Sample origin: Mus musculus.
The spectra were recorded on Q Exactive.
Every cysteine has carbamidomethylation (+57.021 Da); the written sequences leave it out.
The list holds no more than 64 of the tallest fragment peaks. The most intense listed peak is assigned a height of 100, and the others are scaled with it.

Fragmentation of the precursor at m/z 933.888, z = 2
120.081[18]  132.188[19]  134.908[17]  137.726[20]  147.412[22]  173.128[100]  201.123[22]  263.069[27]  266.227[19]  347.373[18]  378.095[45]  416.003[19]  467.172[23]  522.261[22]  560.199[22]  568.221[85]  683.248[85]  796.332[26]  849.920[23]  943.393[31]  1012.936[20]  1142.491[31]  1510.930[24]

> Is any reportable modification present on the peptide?
Yes, as follows: oxidation on D5.

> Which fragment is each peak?
120.08  imm. F
173.13  a2
201.12  b2
378.10  internal MDD[+15.9949]
467.17  y3
560.20  b5-H2O
568.22  y4
683.25  y5
943.39  y7
1142.49  y9

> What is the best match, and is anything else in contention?
TVMDD[+15.9949]FAQFLDTCCK (firm)